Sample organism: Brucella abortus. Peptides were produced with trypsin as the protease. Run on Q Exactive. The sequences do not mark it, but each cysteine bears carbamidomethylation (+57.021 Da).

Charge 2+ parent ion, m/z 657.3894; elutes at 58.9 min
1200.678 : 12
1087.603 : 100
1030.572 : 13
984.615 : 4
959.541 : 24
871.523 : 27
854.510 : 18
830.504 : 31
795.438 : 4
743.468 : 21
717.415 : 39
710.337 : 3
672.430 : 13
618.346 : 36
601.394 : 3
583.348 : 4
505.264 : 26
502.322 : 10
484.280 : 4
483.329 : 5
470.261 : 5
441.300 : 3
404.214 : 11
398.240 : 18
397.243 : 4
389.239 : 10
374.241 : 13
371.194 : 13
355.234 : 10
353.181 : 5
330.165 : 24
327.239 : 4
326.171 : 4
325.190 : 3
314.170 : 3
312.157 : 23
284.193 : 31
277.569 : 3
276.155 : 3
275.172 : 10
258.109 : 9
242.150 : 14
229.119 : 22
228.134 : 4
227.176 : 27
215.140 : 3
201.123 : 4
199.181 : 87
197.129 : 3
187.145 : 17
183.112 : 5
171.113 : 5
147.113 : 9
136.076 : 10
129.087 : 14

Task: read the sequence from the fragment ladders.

In neutral form, the 2+ precursor at m/z 657.3894 has a mass of 1312.764 Da.

y-ion ladder, read starting at the C-terminus, from H2O plus a proton (19.018):
y1 147.113: +128.095 = K
y ion 275.172: +128.059 = maybe Q, or A + G; order not shown
y ion 404.214: +129.042 = E
y ion 505.264: +101.050 = T
y ion 618.346: +113.082 = L/I
y ion 717.415: +99.069 = V
y ion 830.504: +113.089 = L/I
y ion 959.541: +129.037 = E
y ion 1030.572: +71.031 = A
y ion 1087.603: +57.031 = G
y ion 1200.678: +113.075 = L/I
From the last y ion up to MH+: 113.09 = L/I

b ladder, starting at 1.007 for a proton, read from the N-terminus:
b2 227.176: +226.169 = a mass that would fit L/I + L/I
b3 284.193: +57.017 = G
b4 355.234: +71.041 = A
b5 484.280: +129.046 = E

Sequence with mass gaps: LLGAELVLTE[128.059 Da]K. Each L may be isoleucine.

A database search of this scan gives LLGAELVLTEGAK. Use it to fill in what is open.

GA accounts for the 128.059 gap (calc. 128.059).
Peptide mass: 1312.760 Da (calculated).

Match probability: 0.99
Ion assignments: 147.11 -> y1 | 171.11 -> int(LG) | 187.15 -> int(LT-CO) | 197.13 -> int(LT-H2O) | 199.18 -> a2 | 201.12 -> y2-NH3 | 215.14 -> int(LT) | 227.18 -> b2 | 242.15 -> int(LGA) | 258.11 -> int(GAE) | 275.17 -> y3 | 284.19 -> b3 | 314.17 -> int(AEL) | 327.24 -> a4 | 355.23 -> b4 | 371.19 -> int(LGAE) | 404.21 -> y4 | 484.28 -> b5 | 505.26 -> y5 | 618.35 -> y6 | 717.42 -> y7 | 830.50 -> y8 | 959.54 -> y9 | 1030.57 -> y10 | 1087.60 -> y11 | 1200.68 -> y12
Likely co-fragmented peptide: LDTIQAAVLLEK/2 at m/z 657.39, with 229.12 -> b2 | 276.16 -> y2 | 330.17 -> b3 | 389.24 -> y3 | 502.32 -> y4 | 601.39 -> y5 | 672.43 -> y6 | 743.47 -> y7 | 871.52 -> y8 | 984.62 -> y9